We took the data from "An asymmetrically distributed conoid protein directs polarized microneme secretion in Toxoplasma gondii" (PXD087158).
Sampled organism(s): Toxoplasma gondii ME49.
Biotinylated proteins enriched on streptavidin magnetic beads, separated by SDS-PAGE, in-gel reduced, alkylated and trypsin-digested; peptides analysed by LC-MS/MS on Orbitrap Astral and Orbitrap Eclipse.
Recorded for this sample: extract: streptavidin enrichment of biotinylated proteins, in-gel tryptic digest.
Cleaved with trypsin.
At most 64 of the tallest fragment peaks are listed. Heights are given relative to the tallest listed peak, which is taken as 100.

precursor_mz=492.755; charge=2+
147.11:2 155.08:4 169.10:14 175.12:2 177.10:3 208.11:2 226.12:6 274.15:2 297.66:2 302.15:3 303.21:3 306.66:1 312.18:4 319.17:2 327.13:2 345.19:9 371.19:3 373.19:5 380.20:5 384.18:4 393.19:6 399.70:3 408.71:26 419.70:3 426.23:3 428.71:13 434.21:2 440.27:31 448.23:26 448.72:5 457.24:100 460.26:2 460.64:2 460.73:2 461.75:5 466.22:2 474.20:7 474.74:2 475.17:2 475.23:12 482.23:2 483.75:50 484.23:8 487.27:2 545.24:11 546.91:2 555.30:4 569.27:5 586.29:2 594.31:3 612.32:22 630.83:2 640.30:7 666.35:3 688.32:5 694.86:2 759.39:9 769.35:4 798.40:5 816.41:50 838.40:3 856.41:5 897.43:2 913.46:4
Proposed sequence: APGFGDHRK
Match probability: 99%
Formula: C43H65N15O12
Intensity explained: 78%
Bond coverage: 8 of 8
Observed mass: 983.495 Da
Ions assigned:
147.11 2 y1
155.08 4 internal PG
169.10 14 b2
175.12 2 ?
177.10 3 ?
208.11 2 b3-H2O
226.12 6 b3
274.15 2 ?
297.66 2 y5-H2O 2+
302.15 3 internal PGF
303.21 3 y2
306.66 1 y5 2+
312.18 4 ?
319.17 2 ?
327.13 2 ?
345.19 9 a4
371.19 3 y6-H2O 2+
373.19 5 b4
380.20 5 y6 2+
384.18 4 ?
393.19 6 ?
399.70 3 y7-H2O 2+
408.71 26 y7 2+
419.70 3 b8 2+
426.23 3 ?
428.71 13 ?
434.21 2 ?
440.27 31 y3
448.23 26 y8-H2O 2+
448.72 5 y8-NH3 2+
457.24 100 y8 2+
460.26 2 ?
460.64 2 ?
460.73 2 ?
461.75 5 ?
466.22 2 ?
474.20 7 internal PGFGD
474.74 2 ?
475.17 2 ?
475.23 12 ?
482.23 2 ?
483.75 50 precursor-H2O 2+
484.23 8 ?
487.27 2 ?
545.24 11 b6
546.91 2 ?
555.30 4 y4
569.27 5 ?
586.29 2 ?
594.31 3 y5-H2O
612.32 22 y5
630.83 2 ?
640.30 7 ?
666.35 3 ?
688.32 5 ?
694.86 2 ?
759.39 9 y6
769.35 4 ?
798.40 5 y7-H2O
816.41 50 y7
838.40 3 b8
856.41 5 ?
897.43 2 ?
913.46 4 y8